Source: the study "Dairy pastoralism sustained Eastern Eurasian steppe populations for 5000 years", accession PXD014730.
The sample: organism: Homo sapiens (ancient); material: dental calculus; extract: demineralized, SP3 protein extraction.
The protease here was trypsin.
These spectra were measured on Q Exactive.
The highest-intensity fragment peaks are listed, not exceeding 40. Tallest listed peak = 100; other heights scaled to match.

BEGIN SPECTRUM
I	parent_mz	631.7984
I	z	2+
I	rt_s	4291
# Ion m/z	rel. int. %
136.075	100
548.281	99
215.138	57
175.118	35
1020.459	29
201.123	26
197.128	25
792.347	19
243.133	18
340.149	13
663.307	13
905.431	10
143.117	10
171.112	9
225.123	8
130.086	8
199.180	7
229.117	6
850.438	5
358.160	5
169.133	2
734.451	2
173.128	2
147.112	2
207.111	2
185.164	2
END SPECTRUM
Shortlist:
  EIDLEDPFER (0.99)
Modified residues: none; Formula: C55H83N13O21; Monoisotopic mass: 1261.5826 Da; Mass error: -0.3 ppm; Bond coverage: 6 of 9; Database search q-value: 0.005; Residues whose order the peaks leave open: E1-I2, P7-E9
Fragment assignments: y4 = 548.281 | a2 = 215.138 | y1 = 175.118 | y8 = 1020.459 | int(ID-CO) = 201.123 | y6 = 792.347 | b2 = 243.133 | b3-H2O = 340.149 | y5 = 663.307 | y7 = 905.431 | b2-H2O = 225.123 | int(ID) = 229.117 | b3 = 358.160